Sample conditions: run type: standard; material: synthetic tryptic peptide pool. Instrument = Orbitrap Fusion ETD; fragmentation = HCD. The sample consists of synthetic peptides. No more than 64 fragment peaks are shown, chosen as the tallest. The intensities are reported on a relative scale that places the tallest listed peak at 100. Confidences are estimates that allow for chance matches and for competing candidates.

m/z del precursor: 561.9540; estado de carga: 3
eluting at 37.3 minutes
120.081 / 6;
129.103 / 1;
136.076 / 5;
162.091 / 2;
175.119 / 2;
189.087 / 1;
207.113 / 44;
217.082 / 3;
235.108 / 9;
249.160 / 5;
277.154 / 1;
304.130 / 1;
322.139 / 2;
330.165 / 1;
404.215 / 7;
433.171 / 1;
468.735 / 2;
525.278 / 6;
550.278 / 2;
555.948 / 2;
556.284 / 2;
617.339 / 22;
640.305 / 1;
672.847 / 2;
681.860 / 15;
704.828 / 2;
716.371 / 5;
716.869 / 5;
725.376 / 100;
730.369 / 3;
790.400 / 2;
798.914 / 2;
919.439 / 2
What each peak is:
| m/z | ion |
|---|---|
| 175.119 | y_1 +R |
| 550.278 | y_4 +FNN |
| 404.215 | y_6^2 +TR |
| 468.735 | y_7^2 +E |
| 525.278 | y_8^2 +L |
| 617.339 | y_10^2 +LA |
| 681.860 | y_11^2 +E |
| 725.376 | y_12^2 +S |
| 798.914 | y_13^2 +F |
| 235.108 | b_2 +SF |
| 322.139 | b_3 +S |
| 790.400 | y_6-NH3 |
| 919.439 | y_7-NH3 |
| 716.371 | y_12-H2O^2 |
| 716.869 | y_12-NH3^2 |
| 304.130 | b_3-H2O |
| 433.171 | b_4-H2O |
| 207.113 | a_2 |
| 555.948 | p-H2O^3 |
| 556.284 | p-NH3^3 |
| 189.087 | internal SE-CO |
| 217.082 | internal SE |
| 330.165 | internal SEL |
| 120.081 | imm F |
Peptide call: SFSELALETRFNNR [0.99]
PTMs: none; Explained intensity: 92%; Backbone bonds with an ion: 9 of 13; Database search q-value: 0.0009; Precursor neutral mass: 1682.840 Da